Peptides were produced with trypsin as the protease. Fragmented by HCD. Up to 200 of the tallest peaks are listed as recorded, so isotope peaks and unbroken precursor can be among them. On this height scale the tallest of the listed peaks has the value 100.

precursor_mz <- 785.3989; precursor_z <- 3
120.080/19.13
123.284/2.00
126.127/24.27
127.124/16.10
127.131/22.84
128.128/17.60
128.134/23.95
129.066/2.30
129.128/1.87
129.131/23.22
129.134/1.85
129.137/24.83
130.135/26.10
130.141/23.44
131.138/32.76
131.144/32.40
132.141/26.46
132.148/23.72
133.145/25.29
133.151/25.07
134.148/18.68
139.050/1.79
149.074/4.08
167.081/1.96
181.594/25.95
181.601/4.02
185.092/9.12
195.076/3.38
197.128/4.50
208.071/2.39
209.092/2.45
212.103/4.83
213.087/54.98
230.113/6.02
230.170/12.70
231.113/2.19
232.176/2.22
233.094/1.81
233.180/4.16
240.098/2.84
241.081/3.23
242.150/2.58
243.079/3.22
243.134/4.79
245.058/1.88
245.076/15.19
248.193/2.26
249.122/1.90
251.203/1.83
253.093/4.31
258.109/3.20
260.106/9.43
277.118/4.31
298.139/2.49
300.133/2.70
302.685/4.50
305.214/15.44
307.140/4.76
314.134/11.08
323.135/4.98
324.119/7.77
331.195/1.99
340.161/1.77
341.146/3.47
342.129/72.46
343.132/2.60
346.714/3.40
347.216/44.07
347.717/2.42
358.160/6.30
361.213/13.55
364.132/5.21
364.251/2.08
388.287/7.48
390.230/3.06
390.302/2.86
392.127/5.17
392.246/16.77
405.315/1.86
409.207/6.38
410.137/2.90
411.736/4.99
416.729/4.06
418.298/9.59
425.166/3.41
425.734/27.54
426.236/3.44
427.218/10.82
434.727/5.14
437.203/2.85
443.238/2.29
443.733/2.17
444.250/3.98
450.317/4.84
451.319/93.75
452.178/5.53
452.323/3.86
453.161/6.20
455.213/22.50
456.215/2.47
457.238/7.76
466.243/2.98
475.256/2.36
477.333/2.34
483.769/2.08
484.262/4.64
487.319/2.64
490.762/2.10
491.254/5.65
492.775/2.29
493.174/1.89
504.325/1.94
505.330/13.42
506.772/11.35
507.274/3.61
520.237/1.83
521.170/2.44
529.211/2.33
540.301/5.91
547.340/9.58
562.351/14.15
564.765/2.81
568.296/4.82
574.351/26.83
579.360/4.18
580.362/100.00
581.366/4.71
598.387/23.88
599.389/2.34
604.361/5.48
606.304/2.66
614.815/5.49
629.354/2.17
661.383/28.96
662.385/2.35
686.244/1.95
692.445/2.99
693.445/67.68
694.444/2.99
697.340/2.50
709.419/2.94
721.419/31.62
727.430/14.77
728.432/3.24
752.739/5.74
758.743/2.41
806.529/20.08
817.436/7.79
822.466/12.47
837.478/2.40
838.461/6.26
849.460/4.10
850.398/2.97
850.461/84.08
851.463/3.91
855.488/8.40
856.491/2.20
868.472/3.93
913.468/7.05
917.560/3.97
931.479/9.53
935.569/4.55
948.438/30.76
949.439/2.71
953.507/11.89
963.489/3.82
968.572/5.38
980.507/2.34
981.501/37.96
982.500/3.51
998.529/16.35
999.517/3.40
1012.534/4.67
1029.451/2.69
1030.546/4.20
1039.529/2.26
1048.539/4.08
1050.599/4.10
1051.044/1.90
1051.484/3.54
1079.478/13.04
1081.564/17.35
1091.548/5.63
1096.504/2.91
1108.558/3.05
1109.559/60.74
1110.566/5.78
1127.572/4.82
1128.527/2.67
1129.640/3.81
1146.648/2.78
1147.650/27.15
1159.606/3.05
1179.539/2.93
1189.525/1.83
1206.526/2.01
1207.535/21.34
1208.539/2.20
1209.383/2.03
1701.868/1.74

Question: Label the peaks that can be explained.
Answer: 120.080: immonium F; 126.127: reporter; 127.124: reporter; 127.131: reporter; 128.128: reporter; 128.134: reporter; 129.128: reporter; 129.131: reporter; 129.134: reporter; 129.137: reporter; 130.135: reporter; 130.141: reporter; 131.138: reporter; 131.144: reporter; 132.141: reporter; 132.148: reporter; 133.145: reporter; 133.151: reporter; 134.148: reporter; 185.092: int(PD-CO); 213.087: int(PD); 243.134: int(EL); 245.076: int(DE); 249.122: int(FE-CO); 260.106: int(MQ); 277.118: int(FE); 305.214: whole tag; 324.119: int(PDE-H2O); 341.146: int(QPD); 342.129: int(PDE); 343.132: int(PDE) 13C; 358.160: int(DEL); 364.251: a1+; 392.246: b1+; 451.319: y1+; 452.323: y1+ 13C; 455.213: int(PDEL); 456.215: int(PDEL) 13C; 477.333: a2+; 487.319: b2-H2O+; 505.330: b2+; 562.351: y2-H2O+; 568.296: int(PDELL); 574.351: b3-H3PO4+; 580.362: y2+; 581.366: y2+ 13C; 629.354: y8-H2O++; 693.445: y3+; 694.444: y3+ 13C; 697.340: int(PDELLE); 721.419: b4-H3PO4+; 752.739: precursor-H3PO4+++; 806.529: y4+; 850.461: b5-H3PO4+; 851.463: b5-H3PO4+ 13C; 917.560: y5-H2O+; 935.569: y5+; 948.438: b5+; 949.439: b5+ 13C; 981.501: b6-H3PO4+; 982.500: b6-H3PO4+ 13C; 1050.599: y6+; 1051.484: a6+; 1079.478: b6+; 1109.559: b7-H3PO4+; 1110.566: b7-H3PO4+ 13C; 1129.640: y7-H2O+; 1147.650: y7+; 1179.539: a7+; 1189.525: b7-H2O+; 1207.535: b7+; 1208.539: b7+ 13C

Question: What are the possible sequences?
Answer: (+304.21)-SLS(+79.97)FEMQPDELLEK(+304.21)
Probability correct: 0.99

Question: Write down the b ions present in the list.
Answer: b1, b2, b5, b6 and b7.

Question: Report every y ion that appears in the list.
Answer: y1, y2, y3, y4, y5, y6 and y7.

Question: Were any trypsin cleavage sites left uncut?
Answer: No missed sites.